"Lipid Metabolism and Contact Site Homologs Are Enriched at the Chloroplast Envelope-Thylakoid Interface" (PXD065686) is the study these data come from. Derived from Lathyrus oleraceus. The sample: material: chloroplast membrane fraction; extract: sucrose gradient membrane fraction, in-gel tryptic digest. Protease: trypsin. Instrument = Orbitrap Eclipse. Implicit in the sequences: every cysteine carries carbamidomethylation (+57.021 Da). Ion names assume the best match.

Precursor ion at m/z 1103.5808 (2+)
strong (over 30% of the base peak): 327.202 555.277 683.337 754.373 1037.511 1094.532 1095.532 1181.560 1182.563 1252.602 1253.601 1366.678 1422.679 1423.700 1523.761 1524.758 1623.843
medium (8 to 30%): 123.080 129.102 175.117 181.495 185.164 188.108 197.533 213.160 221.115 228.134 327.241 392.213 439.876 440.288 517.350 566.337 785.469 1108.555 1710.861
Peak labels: y4 392.213, y5 555.277, y7 683.337, y8 754.373, y10 1037.511, y11 1094.532, y12 1181.560, y13 1252.602, y15 1422.679, y16 1523.761, b2 213.160, b3 327.202, b4 440.288, y1-H2O 129.102, b6-H2O 566.337, a2 185.164, int(NI) 228.134, y11 isotope 1095.532, y13 isotope 1253.601, y16 isotope 1524.758
Top candidate: IVNIGSVTGLASGPWAGAYSASK (prob. 99%)
Mods: none; Molecular formula: C99H156N26O31; Explained intensity: 67%; Bonds covered: 13 of 22; Measured neutral mass: 2205.147 Da; Order not fixed by the main ion series: I1-V2, G5-V7, G9-L10, P14-W15, G17-A18, S20-K23